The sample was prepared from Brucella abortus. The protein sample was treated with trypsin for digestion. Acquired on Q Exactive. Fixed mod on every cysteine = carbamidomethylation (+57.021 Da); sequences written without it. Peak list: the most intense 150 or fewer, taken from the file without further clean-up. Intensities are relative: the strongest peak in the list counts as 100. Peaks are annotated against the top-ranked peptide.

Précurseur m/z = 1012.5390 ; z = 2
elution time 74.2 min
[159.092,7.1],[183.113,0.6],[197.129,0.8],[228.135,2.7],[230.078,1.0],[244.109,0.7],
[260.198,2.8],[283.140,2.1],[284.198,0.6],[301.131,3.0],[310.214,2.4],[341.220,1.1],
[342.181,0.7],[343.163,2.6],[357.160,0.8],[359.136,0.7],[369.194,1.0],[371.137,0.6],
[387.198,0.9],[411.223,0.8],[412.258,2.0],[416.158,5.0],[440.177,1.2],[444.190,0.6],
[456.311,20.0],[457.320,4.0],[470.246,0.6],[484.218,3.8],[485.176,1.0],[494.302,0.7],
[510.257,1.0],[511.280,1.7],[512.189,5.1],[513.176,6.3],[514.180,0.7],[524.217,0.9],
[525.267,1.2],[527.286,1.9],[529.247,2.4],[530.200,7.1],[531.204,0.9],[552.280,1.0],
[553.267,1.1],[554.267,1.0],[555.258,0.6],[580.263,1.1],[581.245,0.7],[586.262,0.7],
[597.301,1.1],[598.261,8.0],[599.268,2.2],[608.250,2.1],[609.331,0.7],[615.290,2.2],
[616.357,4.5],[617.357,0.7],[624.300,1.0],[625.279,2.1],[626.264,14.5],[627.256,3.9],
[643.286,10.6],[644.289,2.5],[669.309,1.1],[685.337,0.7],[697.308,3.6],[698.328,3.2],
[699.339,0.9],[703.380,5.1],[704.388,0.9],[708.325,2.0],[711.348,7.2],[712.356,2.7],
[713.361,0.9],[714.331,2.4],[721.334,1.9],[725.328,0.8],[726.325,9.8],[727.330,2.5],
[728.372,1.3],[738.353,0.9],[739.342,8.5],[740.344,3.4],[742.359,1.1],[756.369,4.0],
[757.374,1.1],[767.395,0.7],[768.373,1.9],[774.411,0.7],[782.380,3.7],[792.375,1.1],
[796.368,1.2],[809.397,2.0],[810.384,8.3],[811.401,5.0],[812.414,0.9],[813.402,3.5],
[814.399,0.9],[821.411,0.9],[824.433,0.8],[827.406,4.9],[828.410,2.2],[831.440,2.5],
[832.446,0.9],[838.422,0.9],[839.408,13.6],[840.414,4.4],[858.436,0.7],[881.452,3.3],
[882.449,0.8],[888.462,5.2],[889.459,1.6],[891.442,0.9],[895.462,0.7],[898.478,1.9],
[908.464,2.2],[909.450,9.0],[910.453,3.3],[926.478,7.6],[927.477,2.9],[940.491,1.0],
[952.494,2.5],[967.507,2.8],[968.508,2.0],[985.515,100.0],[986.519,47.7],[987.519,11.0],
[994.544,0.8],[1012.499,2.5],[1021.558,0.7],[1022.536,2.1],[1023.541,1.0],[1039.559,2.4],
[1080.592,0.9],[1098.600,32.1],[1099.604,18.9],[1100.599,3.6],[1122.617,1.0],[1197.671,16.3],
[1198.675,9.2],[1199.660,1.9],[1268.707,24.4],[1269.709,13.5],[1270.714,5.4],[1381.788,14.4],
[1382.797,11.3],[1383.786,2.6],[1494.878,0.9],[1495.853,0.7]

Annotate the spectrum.
- 260.198: y2
- 703.380: y6
- 831.440: y8
- 888.462: y9
- 985.515: y10
- 1098.600: y11
- 1197.671: y12
- 1268.707: y13
- 1381.788: y14
- 1494.878: y15
- 301.131: b3
- 416.158: b4
- 530.200: b5
- 643.286: b6
- 756.369: b7
- 827.406: b8
- 926.478: b9
- 1039.559: b10
- 967.507: y10-H2O
- 1080.592: y11-H2O
- 512.189: b5-H2O
- 513.176: b5-NH3
- 625.279: b6-H2O
- 626.264: b6-NH3
- 738.353: b7-H2O
- 739.342: b7-NH3
- 809.397: b8-H2O
- 810.384: b8-NH3
- 908.464: b9-H2O
- 909.450: b9-NH3
- 1021.558: b10-H2O
- 1022.536: b10-NH3
- 615.290: a6
- 728.372: a7
- 898.478: a9
- 197.129: internal PV
- 228.135: internal NL
- 230.078: internal DN
- 244.109: internal GW
- 283.140: internal PGGA
- 284.198: internal LAV
- 310.214: internal VIP
- 341.220: internal NLL
- 343.163: internal DNL
- 357.160: internal CPV
- 359.136: internal GWD
- 412.258: internal NLLA
- 444.190: internal SCPV
- 470.246: internal CPVI
- 159.092: imm(W)
- 514.180: b5-NH3+i
- 531.204: b5+i
- 644.289: b6+i
- 704.388: y6+i
- 740.344: b7-NH3+i
- 757.374: b7+i
- 828.410: b8+i
- 832.446: y8+i
- 889.459: y9+i
- 910.453: b9-NH3+i
- 927.477: b9+i
- 968.508: y10-H2O+i
- 986.519: y10+i
- 987.519: y10+2i
- 1023.541: b10-NH3+i
- 1099.604: y11+i
- 1100.599: y11+2i
- 1198.675: y12+i
- 1269.709: y13+i
- 1270.714: y13+2i
- 1382.797: y14+i

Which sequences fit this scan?
1. GGWDNLLAVIPGGASCPVIK (confidence 99%)

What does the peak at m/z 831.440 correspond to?
m/z 831.440 is labelled y8, which refers to the last 8 residues (GASCPVIK), charge 1+.

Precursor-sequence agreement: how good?
We calculate m/z 1012.5353, so the error is +3.6 ppm.

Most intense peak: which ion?
m/z 985.515, ion y10, the last 10 residues (PGGASCPVIK), charge 1+.

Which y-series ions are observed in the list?
y2, y6, y8, y9, y10, y11, y12, y13, y14 and y15.